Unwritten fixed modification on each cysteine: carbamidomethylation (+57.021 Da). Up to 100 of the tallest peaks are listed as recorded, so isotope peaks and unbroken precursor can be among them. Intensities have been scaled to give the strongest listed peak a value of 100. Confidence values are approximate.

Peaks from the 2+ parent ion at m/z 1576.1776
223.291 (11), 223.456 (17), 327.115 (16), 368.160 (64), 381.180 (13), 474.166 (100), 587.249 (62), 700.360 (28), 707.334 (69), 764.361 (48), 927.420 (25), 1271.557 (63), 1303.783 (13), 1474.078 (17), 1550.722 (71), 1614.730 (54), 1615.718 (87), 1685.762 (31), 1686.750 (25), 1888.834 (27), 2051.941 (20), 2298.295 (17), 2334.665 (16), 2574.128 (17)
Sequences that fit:
  GFYFPSCEIYSDAPAGFWEYGPTGASM(+15.99)K | 90%
Theoretical neutral mass: 3150.3416 Da
Bond coverage: 7 of 27
Precursor neutral mass: 3150.341 Da
Explained peaks:
- y3 +SM(+15.99)K, 381.180
- y7, 707.334
- y8 +G, 764.361
- y9 +Y, 927.420
- y15, 1614.730
- y16 +A, 1685.762
- b3 +GFY, 368.160
- y8-CH4SO, 700.360
- y15-CH4SO, 1550.722
- internal PSCE, 474.166
- internal PSCEI, 587.249

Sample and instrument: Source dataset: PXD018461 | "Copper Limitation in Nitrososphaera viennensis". The biological source of the sample is Nitrososphaera viennensis EN76. Experimental condition: strain: EN76; material: cells; treatment: copper limitation (TETA chelator); time: 13 days; extract: TRIzol protein extract. Proteins were cut into peptides with trypsin. The measurements were made on Q Exactive Plus. The software merged each recognised isotope cluster into one peak at charge 1.